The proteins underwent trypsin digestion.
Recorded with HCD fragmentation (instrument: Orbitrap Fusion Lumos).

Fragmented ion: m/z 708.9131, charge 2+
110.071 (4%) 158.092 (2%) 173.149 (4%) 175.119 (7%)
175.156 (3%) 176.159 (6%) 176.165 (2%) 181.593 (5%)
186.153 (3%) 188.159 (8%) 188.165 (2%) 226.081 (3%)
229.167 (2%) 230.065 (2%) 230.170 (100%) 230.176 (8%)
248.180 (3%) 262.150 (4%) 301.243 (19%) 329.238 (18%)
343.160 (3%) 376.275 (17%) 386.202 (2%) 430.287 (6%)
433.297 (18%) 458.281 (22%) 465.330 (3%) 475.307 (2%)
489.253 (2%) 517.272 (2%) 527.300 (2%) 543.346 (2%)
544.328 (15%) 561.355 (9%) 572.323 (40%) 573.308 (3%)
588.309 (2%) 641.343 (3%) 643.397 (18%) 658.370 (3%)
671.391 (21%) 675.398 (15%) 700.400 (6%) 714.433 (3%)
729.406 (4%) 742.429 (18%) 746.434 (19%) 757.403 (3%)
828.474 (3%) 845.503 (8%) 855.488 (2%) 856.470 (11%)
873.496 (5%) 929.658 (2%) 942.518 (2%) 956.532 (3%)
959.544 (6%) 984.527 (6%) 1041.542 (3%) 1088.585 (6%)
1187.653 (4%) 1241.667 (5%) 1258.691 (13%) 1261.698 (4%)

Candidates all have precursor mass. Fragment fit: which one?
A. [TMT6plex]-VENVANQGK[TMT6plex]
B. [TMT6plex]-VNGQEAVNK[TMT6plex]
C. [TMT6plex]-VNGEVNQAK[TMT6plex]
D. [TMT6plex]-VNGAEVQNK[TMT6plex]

Answer: A

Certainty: very high, 99%
Fragment matches: [(230.170, "cleaved tag"), (572.323, "b3"), (458.281, "b2"), (671.391, "b4"), (301.243, "a1"), (746.434, "y5"), (433.297, "y2"), (329.238, "b1"), (742.429, "b5"), (643.397, "a4"), (376.275, "y1"), (675.398, "y4"), (544.328, "a3"), (856.470, "b6"), (561.355, "y3"), (845.503, "y6"), (430.287, "a2"), (1088.585, "y8"), (959.544, "y7"), (700.400, "precursor-NH3^2"), (984.527, "b7"), (729.406, "y5-NH3"), (714.433, "a5"), (828.474, "y6-NH3"), (658.370, "y4-NH3"), (343.160, "int ENV"), (1041.542, "b8"), (956.532, "a7"), (942.518, "y7-NH3"), (543.346, "y3-H2O")]